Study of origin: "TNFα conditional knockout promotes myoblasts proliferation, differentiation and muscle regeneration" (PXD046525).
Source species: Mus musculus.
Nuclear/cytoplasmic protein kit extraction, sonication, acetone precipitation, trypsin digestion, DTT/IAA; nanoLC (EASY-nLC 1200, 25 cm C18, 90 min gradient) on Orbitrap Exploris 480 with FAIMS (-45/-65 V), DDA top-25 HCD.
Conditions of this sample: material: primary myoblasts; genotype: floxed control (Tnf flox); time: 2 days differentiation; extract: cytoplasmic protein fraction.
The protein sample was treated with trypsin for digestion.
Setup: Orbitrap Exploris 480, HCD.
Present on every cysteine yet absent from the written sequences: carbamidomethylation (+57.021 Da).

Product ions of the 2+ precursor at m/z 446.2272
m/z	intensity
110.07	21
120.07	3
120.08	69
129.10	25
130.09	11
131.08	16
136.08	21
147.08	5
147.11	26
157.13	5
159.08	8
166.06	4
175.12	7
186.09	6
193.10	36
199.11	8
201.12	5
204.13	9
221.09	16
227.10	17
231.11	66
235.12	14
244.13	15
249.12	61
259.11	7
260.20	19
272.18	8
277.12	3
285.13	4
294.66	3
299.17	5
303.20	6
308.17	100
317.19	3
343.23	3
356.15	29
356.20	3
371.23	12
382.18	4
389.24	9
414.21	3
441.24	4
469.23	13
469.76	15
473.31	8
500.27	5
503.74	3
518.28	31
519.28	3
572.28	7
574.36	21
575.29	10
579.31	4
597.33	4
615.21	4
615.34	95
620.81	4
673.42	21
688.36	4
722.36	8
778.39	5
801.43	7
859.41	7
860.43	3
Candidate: EFPEELK (confident, 99%)
Modified residues: none; Explained intensity: 56%; Species: Mus musculus; Measured neutral mass: 890.440 Da
Annotation:
110.07	21	n/a
120.07	3	n/a
120.08	69	imm. F
129.10	25	y1-H2O
130.09	11	y1-NH3
131.08	16	n/a
136.08	21	n/a
147.08	5	n/a
147.11	26	y1
157.13	5	n/a
159.08	8	n/a
166.06	4	n/a
175.12	7	n/a
186.09	6	n/a
193.10	36	n/a
199.11	8	int. PE-CO
201.12	5	n/a
204.13	9	n/a
221.09	16	n/a
227.10	17	int. PE
231.11	66	n/a
235.12	14	n/a
244.13	15	n/a
249.12	61	a2
259.11	7	b2-H2O
260.20	19	y2
272.18	8	n/a
277.12	3	b2
285.13	4	n/a
294.66	3	n/a
299.17	5	y5-H2O++
303.20	6	n/a
308.17	100	y5++
317.19	3	n/a
343.23	3	n/a
356.15	29	int. PEE
356.20	3	n/a
371.23	12	y3-H2O
382.18	4	n/a
389.24	9	y3
414.21	3	n/a
441.24	4	n/a
469.23	13	int. PEEL
469.76	15	n/a
473.31	8	n/a
500.27	5	y4-H2O
503.74	3	n/a
518.28	31	y4
519.28	3	n/a
572.28	7	n/a
574.36	21	n/a
575.29	10	n/a
579.31	4	n/a
597.33	4	y5-H2O
615.21	4	n/a
615.34	95	y5
620.81	4	n/a
673.42	21	n/a
688.36	4	n/a
722.36	8	n/a
778.39	5	n/a
801.43	7	n/a
859.41	7	n/a
860.43	3	n/a